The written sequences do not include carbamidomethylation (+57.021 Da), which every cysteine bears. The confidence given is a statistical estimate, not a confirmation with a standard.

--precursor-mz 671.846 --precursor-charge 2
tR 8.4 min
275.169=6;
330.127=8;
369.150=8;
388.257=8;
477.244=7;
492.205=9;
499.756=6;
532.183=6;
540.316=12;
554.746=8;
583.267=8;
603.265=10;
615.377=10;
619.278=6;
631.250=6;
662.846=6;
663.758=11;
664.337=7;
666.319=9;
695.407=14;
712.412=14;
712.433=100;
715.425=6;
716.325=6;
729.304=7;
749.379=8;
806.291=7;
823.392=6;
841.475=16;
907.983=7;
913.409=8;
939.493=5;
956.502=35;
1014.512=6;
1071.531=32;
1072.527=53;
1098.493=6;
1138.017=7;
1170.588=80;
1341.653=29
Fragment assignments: 712.433 is y6, 1170.588 is y10, 956.502 is y8, 1071.531 is y9, 841.475 is y7, 695.407 is y6-NH3, 615.377 is y5, 388.257 is y3, 330.127 is internal VDD, 275.169 is y2, 662.846 is prec-H2O++, 823.392 is b8-H2O, 631.250 is b6, 939.493 is y8-NH3
Proposed sequence: TAVDDEPLNLQK - 0.99
Chemical formula: C57H95N15O22 | Monoisotopic mass: 1341.6776 Da | Matched intensity: 55% | Cleavages seen: 8 of 11 | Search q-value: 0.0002 | Taxon: Mus musculus

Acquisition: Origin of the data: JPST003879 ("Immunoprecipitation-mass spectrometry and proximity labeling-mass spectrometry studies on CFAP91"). Sample origin: Mus musculus. The sample: method: nanoLC-MS/MS, timsTOF Pro. Protein digestion was performed with trypsin.